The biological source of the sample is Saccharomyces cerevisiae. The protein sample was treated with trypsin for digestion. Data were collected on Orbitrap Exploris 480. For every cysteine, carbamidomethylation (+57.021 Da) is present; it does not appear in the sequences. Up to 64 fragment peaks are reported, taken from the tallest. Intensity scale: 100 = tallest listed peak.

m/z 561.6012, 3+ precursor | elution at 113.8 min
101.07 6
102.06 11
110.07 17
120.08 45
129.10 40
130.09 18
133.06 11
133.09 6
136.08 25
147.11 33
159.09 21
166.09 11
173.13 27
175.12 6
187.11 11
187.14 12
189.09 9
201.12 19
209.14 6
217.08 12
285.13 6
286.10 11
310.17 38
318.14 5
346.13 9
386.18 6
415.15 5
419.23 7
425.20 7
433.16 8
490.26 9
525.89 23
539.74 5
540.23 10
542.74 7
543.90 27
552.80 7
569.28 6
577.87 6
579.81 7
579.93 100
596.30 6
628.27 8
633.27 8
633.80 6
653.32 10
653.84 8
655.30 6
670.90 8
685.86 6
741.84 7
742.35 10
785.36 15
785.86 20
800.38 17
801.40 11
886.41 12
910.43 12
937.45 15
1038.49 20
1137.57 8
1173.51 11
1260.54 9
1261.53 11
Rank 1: ISSEEVTHFIDDYK
Confidence: secure, 99%
Modifications: none | Calculated mass: 1681.7835 Da | Error: -1.0 ppm | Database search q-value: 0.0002 | Taxon: Saccharomyces cerevisiae | Observed mass: 1681.782 Da | Residues whose order the peaks leave open: S3-E4
Ion assignments: y1 +K (147.11) | y2 +Y (310.17) | y3 +D (425.20) | y4 +D (540.23) | y5 +I (653.32) | y6 +F (800.38) | y7 +H (937.45) | y8 +T (1038.49) | y9 +V (1137.57) | y9^2 (569.28) | y10^2 +E (633.80) | y12^2 +SE (741.84) | y13^2 +S (785.36) | b2 +IS (201.12) | y1-18 (129.10) | y1-17 (130.09) | a2 (173.13) | internal SEE (346.13) | internal THF (386.18) | internal SSEE (433.16) | immonium E (102.06) | immonium H (110.07) | immonium F (120.08) | immonium Y (136.08) | y13^2+i (785.86)